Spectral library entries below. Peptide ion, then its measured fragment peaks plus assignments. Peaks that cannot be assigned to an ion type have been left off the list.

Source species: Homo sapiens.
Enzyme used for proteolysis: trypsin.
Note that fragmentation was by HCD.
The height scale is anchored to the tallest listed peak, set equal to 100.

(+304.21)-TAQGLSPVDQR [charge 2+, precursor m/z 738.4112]
112.087 2 imm(R-NH3)
157.108 1 y1-H2O
158.092 2 y1-NH3
175.119 11 y1
244.092 2 internal DQ
285.167 4 y2-H2O
286.151 8 y2-NH3
303.177 100 y2
305.215 4 tag ion
312.155 3 internal PVD
378.269 2 a1
399.187 1 internal SPVD
401.178 2 y3-NH3
406.263 8 b1
449.306 2 a2
477.300 6 b2
597.298 4 y5-NH3
605.358 7 b3
614.324 6 y5
662.380 8 b4
684.332 2 y6-NH3
701.356 4 y6
729.402 2 precursor-H2O++
747.469 5 a5
775.463 9 b5
814.435 2 y7
834.505 2 a6
844.484 4 b6-H2O
862.494 13 b6
871.461 5 y8
982.490 2 y9-NH3
999.516 3 y9
1058.617 2 b8
1070.557 6 y10
1173.642 10 b9
Match probability: 0.99

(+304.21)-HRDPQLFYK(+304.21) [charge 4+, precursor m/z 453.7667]
110.071 2 imm(H)
120.081 100 imm(F)
136.075 59 imm(Y)
238.473 2 b3+++
299.690 2 b2++
305.215 5 tag ion
307.695 2 y2++
313.510 7 b5+++
348.691 3 b3-NH3++
357.205 16 b3++
405.731 5 b4++
451.320 67 y1
461.246 3 b5-NH3++
469.760 68 b5++
526.302 23 b6++
526.803 23 b6++ iso1
599.836 5 b7++
600.336 5 b7++ iso1
614.383 33 y2
696.373 3 b3-NH3
713.402 2 b3
761.449 3 y3
938.511 4 b5
Match probability: 0.99

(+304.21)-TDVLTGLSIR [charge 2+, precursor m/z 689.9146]
112.087 5 imm(R-NH3)
158.092 11 y1-NH3
175.119 69 y1
271.176 11 y2-NH3
288.203 9 y2
305.215 5 tag ion
358.208 10 y3-NH3
375.235 7 y3
406.263 8 b1
488.318 5 y4
521.290 35 b2
545.341 12 y5
620.358 35 b3
629.361 4 y6-NH3
646.388 11 y6
680.908 9 precursor-H2O++
733.441 23 b4
759.471 13 y7
834.490 10 b5
840.527 4 y8-H2O
858.538 100 y8
873.500 6 b6-H2O
891.510 27 b6
956.542 5 y9-NH3
973.565 20 y9
1004.594 10 b7
1073.615 10 b8-H2O
1074.613 13 b8-H2O iso1
1091.624 9 b8
Match probability: 0.99

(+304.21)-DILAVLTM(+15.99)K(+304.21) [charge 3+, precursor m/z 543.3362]
143.118 1 internal AV-CO
171.112 1 internal AV
185.164 2 internal VL-CO
187.144 3 internal LT-CO
197.128 1 internal LT-H2O
213.159 1 internal VL
215.139 3 internal LT
249.089 2 internal TM(+15.99)
267.682 10 y2-CH4SO++
299.683 6 y2++
305.215 5 tag ion
318.206 7 y3-CH4SO++
341.200 1 y3-H2O++
350.206 8 y3++
397.742 2 y4-H2O++
420.242 18 b1
451.321 32 y1
505.332 3 a2
533.326 35 b2
598.354 14 y2
618.412 2 a3
635.405 23 y3-CH4SO
646.409 50 b3
689.451 4 a4
699.403 15 y3
717.446 100 b4
748.488 6 y4-CH4SO
788.521 3 a5
794.476 1 y4-H2O
812.486 3 y4
816.514 34 b5
929.598 2 b6
Match probability: 0.99